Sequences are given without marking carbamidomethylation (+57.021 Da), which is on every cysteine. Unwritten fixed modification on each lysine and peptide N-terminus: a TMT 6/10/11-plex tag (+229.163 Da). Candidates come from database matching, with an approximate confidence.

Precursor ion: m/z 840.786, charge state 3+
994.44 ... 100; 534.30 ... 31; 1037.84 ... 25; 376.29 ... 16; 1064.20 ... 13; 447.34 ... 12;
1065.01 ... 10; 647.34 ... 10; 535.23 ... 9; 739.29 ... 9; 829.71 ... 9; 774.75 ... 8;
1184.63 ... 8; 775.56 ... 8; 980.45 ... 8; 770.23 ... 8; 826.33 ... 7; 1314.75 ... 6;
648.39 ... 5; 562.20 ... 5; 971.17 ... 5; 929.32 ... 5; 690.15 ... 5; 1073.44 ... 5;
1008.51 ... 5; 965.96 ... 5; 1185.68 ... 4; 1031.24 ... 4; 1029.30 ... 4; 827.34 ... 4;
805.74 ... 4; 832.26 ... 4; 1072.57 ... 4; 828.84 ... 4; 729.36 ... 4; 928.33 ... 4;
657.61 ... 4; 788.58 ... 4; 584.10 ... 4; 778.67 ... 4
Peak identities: 994.44: b15^2, 534.30: y3, 1037.84: b16^2, 376.29: y1, 1064.20: b17-H2O^2, 447.34: y2, 647.34: y4, 535.23: y3 13C, 829.71: b12^2, 1184.63: b8, 1185.68: b8 13C, 729.36: b4
Potential peptides:
#1 LEQEIQTLESEESQISAK: fairly confident, 90%
Mods: only the fixed ones; Monoisotopic mass: 2519.3372 Da; Protein: PALM2-AKAP2 fusion protein (PALM2AKAP2, Q9Y2D5); Position in protein: 87-104; Order taken from the database: L1-E4, I5-L8, E9-E12, S13-Q14

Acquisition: The sample analysed here came from Homo sapiens. Sample conditions: material: cells (streptavidin-enriched proximity-labeled proteins); genotype: doxycycline-inducible AT1R-APEX overexpression; extract: biotin-streptavidin enrichment; method: TMT multiplexed labeling, Orbitrap. The protein sample was treated with trypsin for digestion. The method of fragmentation was CID. Fragment m/z values are accurate only to about 0.5.